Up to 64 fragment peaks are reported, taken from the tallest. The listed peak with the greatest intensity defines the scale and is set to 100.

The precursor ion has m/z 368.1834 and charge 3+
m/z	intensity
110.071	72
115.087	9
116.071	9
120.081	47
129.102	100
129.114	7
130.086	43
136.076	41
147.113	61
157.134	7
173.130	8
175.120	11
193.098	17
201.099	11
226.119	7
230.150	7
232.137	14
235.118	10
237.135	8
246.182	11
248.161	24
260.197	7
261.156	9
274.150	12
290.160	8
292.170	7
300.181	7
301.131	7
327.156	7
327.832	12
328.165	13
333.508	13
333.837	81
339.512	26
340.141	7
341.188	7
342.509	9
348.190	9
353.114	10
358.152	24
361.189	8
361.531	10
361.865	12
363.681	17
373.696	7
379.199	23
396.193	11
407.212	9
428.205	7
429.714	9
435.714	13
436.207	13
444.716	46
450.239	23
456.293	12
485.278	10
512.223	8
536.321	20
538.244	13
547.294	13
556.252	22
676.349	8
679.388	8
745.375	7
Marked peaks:
110.07 → imm(H)
116.07 → y2-NH3^2+
129.10 → y1-H2O
130.09 → y1-NH3
136.08 → imm(Y)
147.11 → y1
193.10 → a2
230.15 → y2-H2O
248.16 → y2
274.15 → y5^2+
327.16 → b6^2+
340.14 → b3-H2O
358.15 → b3
361.19 → y3-H2O
379.20 → y3
450.24 → y4
538.24 → b5-H2O
547.29 → y5
556.25 → b5
Peptide: GYHPTPAMTK - high, 99%
Elemental formula: C49H75N13O14S; Theoretical neutral mass: 1101.5277 Da; Matched intensity: 47%; Bonds covered: 6 of 9; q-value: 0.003; Order taken from the database: G1-H3, P4-T5

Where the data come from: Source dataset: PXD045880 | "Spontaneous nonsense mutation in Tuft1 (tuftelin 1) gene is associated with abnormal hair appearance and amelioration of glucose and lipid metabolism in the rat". Source species: Rattus norvegicus. The sample: strain: BXH6 recombinant inbred; material: liver; genotype: wild type. Cleavage enzyme: trypsin. Instrument used: Orbitrap Exploris 480. Fragmentation used: HCD.